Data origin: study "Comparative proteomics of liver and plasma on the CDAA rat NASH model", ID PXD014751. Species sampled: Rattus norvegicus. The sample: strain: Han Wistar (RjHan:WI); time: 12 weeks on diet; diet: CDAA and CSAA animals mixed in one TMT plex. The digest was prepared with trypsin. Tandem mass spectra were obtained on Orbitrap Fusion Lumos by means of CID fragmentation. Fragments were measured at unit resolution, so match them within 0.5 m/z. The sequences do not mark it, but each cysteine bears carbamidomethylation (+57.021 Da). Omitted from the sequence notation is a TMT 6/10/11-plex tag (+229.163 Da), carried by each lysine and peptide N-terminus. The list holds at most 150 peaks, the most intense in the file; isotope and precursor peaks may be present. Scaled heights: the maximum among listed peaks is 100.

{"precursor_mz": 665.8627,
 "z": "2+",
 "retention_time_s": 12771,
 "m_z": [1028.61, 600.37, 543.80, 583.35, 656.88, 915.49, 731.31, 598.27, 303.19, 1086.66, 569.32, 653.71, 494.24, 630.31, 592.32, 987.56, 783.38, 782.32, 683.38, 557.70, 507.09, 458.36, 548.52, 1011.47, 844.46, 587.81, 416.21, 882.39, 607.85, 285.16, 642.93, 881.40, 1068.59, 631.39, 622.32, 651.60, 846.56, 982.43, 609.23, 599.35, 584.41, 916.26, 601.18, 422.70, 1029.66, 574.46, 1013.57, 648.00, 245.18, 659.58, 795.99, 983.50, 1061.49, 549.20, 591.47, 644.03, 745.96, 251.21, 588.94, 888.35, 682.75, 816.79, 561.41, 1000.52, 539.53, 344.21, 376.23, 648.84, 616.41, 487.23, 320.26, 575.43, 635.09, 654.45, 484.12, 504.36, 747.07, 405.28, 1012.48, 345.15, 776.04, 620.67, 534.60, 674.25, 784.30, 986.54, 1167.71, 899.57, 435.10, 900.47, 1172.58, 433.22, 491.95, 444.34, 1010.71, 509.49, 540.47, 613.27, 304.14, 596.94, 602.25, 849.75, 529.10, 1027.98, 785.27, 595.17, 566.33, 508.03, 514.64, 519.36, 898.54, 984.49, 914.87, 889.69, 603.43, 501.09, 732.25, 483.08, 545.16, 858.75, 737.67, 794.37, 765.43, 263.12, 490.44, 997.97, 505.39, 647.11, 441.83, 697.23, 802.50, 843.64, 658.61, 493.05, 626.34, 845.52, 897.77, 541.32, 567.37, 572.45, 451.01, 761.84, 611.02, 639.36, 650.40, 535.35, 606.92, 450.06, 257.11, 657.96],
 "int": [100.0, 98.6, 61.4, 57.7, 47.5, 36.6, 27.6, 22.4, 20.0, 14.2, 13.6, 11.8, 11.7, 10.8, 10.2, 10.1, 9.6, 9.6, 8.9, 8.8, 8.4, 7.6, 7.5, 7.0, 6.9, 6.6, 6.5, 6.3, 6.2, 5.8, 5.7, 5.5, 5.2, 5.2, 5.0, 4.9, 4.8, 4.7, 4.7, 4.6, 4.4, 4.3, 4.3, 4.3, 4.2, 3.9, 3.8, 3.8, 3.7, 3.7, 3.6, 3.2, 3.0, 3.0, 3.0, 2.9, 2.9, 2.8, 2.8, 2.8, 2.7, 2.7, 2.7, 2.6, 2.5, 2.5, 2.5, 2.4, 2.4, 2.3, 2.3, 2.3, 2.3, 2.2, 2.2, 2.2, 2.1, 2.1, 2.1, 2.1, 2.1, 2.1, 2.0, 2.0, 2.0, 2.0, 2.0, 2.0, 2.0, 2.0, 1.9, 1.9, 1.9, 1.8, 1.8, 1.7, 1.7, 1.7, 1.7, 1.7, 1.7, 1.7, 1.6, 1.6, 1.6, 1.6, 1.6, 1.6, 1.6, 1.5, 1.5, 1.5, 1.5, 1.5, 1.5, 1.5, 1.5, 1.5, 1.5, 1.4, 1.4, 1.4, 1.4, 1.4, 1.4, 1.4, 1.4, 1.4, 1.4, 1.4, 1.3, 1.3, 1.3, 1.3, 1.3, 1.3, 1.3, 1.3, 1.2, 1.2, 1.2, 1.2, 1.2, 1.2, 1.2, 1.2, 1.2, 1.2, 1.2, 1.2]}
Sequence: DALSDLALHF
Posterior probability: 0.99
Modified residues: only the fixed ones | Molecular formula: C58[13C]4H96N13[15N]O18 | Monoisotopic mass: 1329.7132 Da | Matched intensity: 48% | Cleavages seen: 7 of 9 | Taxon: Rattus norvegicus | Precursor neutral mass: 1329.711 Da
Assignments: 285.16 y2-H2O, 303.19 y2, 487.23 y4, 494.24 y9++, 583.35 b9++, 598.27 b4-H2O, 600.37 y5, 601.18 y5 isotope, 616.41 b4, 656.88 p-H2O++, 731.31 b5, 732.25 b5 isotope, 844.46 b6, 845.52 b6 isotope, 915.49 y8, 986.54 y9, 1028.61 b8, 1029.66 b8 isotope